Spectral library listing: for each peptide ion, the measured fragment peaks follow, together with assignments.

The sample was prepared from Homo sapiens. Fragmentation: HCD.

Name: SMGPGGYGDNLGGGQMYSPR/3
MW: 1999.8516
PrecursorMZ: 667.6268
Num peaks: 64
115.051 52 internal GG
131.119 65
136.077 143 Imm-Y
143.083 126
175.120 92 y_1
186.089 91 internal GQ
191.086 160 a_2
200.141 56 internal NL-CO
219.081 91 b_2
225.126 46
228.136 40 internal NL
242.152 150
243.111 61 internal GGQ
255.147 67 y_2-NH3
272.174 185 y_2
276.104 53 b_3
287.102 45 internal GDN
300.134 65 internal GGGQ
355.073 50
359.031 183
359.207 448 y_3
370.212 74
382.185 112 y_6-H2O^2
429.092 68
432.190 55 internal PGGYG
469.189 56 b_6-H2O
487.197 56 b_6
522.272 675 y_4
547.219 67 internal PGGYGD
565.265 42
604.238 60
623.971 45
632.257 56 b_7-H2O
645.796 63
650.263 84 b_7
653.313 635 y_5
661.265 56
693.319 81
701.328 62
701.815 49
718.283 80
764.348 43 y_6-NH3
766.366 119
781.371 128 y_6
815.901 82
821.371 46 y_7-NH3
822.315 87 b_9
831.370 51
838.393 147 y_7
871.426 102
878.392 45 y_8-NH3
879.933 103
883.395 41 y_18-NH3^2
892.411 43
895.416 335 y_8
918.350 127 b_10-H2O
919.338 123 b_10-NH3
935.418 76 y_9-NH3
936.357 290 b_10
952.438 999 y_9
1030.496 58
1031.450 41
1032.431 54
1049.445 66 b_11
Probability: 0.99

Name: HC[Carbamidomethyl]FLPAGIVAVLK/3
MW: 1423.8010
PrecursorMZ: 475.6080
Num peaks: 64
141.102 95 internal PA-CO
143.118 186 internal GI-CO
147.113 215 y_1
169.097 40 internal PA
171.113 98 internal GI
175.119 51
199.181 112
201.124 35
209.128 36
219.150 37
226.118 137 internal PAG
242.149 35 internal AGI
243.146 35
248.151 37
254.149 48
260.196 204 y_2
265.630 47
270.181 141 internal GIV
279.628 129 b_4^2
283.174 48
298.097 282 b_2
316.693 47
325.698 273
328.154 41 b_5^2
336.144 144
339.203 39 internal LPAG
341.218 213 internal AGIV
359.267 102 y_3
427.154 257 b_3-H2O
430.302 266 y_4
434.286 157 y_9^2
440.285 106
445.163 430 b_3
466.286 35
493.250 102
494.297 85
509.308 43 internal PAGIVA
511.329 35
529.370 432 y_5
530.254 155 a_4
558.249 999 b_4
564.957 203
606.335 137
608.378 44
609.379 87
614.353 94
634.407 110
642.454 85 y_6
652.315 37
657.900 37
669.329 41
676.406 41
680.390 118
688.385 36
699.478 553 y_7
722.388 37
761.460 50
770.513 250 y_8
779.468 99
783.357 278 b_7
867.567 166 y_9
896.445 40 b_8
897.467 34
947.530 36
Probability: 0.99

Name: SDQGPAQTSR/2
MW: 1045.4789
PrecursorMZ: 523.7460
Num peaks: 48
116.206 18
126.769 18
129.042 18
129.102 21
136.075 33
157.061 123
167.055 39
169.052 29
169.134 62
175.071 161 a_2
175.120 27 y_1
186.087 27 internal QG
197.128 118
203.067 200 b_2
212.450 25
220.092 59
262.151 115 y_2
266.113 29
284.010 31
295.132 31
299.063 43
300.063 47
301.060 301
303.059 131
313.113 32 b_3-H2O
314.099 33 b_3-NH3
322.153 28
329.110 49
330.177 161 y_6^2
344.913 56
354.178 32 internal QGPA
363.024 52
363.199 227 y_3
383.210 28
388.149 75 b_4
413.713 350 y_8-H2O^2
419.034 72
462.710 50
464.940 53
491.257 141 y_4
492.270 52
495.835 39
659.348 636 y_6
716.371 999 y_7
827.402 66 y_8-NH3
844.441 56
851.426 46
872.557 37
Probability: 0.99